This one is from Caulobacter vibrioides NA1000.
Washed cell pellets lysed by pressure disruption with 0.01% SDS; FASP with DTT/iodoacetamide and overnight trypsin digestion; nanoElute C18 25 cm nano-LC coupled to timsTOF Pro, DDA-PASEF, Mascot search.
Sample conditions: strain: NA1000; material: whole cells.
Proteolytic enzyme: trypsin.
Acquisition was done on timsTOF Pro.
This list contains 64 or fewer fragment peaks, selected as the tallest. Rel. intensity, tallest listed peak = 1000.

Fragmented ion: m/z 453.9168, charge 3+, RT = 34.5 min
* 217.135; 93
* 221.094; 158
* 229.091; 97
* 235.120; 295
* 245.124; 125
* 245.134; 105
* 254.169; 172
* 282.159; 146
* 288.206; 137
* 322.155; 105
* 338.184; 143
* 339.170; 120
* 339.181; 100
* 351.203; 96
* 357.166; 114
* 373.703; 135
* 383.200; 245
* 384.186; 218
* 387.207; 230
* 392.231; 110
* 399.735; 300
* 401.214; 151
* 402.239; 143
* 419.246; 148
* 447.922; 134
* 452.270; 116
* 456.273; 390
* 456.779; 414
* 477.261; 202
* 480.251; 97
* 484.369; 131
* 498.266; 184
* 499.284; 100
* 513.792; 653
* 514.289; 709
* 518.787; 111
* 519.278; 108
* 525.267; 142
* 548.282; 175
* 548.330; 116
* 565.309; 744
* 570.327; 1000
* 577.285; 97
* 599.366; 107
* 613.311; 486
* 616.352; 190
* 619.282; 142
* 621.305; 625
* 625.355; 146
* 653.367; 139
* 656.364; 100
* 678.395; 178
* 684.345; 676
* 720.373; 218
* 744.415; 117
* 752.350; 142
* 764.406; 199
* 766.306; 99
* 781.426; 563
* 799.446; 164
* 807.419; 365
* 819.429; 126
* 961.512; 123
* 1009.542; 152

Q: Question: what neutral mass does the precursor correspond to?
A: 1358.729 Da, which is the difference m/z − 1.00728 multiplied by 3.

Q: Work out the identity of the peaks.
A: 401.214 = y3 +PER, 399.735 = y6(2+) +QLR, 456.273 = y7(2+) +I, 513.792 = y8(2+) +D, 570.327 = y9(2+) +L, 221.094 = b2 +GY, 383.200 = y3-H2O, 384.186 = y3-NH3, 653.367 = y5-NH3, 781.426 = y6-NH3, 1009.542 = y8-NH3, 447.922 = precursor-H2O(3+), 456.779 = y7(2+) 13C, 514.289 = y8(2+) 13C

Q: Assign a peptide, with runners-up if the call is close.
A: GYLDIQLRPER - 99%